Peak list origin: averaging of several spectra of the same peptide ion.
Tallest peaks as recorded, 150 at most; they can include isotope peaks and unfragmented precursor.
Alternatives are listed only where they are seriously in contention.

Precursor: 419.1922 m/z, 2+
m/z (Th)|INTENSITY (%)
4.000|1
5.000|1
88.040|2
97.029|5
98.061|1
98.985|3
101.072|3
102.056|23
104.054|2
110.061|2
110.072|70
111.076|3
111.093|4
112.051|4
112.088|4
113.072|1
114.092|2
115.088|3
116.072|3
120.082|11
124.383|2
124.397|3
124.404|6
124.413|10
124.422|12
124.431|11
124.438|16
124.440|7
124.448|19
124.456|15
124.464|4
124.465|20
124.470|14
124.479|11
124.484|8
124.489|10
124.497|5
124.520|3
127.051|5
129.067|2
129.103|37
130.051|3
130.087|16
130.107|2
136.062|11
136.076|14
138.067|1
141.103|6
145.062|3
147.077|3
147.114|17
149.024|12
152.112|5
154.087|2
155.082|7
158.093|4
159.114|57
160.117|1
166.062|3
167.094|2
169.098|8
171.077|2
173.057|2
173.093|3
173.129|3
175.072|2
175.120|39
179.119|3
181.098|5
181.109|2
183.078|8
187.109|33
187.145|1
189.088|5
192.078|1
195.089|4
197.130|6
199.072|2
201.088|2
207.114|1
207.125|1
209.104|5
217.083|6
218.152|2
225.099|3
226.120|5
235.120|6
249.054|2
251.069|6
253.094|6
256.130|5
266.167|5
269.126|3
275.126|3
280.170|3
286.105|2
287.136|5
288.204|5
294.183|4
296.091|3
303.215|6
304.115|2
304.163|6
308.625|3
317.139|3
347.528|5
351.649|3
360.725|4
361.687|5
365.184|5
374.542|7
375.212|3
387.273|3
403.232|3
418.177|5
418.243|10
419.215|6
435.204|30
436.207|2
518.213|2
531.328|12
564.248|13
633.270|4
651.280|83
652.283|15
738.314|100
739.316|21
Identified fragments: y1 (175.12); y2 (304.16); y3 (435.20); y4 (564.25); y5 (651.28); y6 (738.31); b2 (187.11); y1-NH3 (158.09); y2-NH3 (287.14); y5-H2O (633.27); y5-H2O(2+) (317.14); b2-H2O (169.10); b3-H2O (256.13); a2 (159.11); internal SSE-H2O (286.11); internal SSE (304.12); imm. E (102.06); imm. M (104.05); imm. R-NH3 (112.09); a2 M+1 (160.12); y3 M+1 (436.21); y5 M+1 (652.28); y6 M+1 (739.32)
Top candidate: VSSEMER 99%
Formula: C32H56N10O14S | Organism: Escherichia coli

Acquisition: Sample species: Escherichia coli. Ions fragmented via HCD.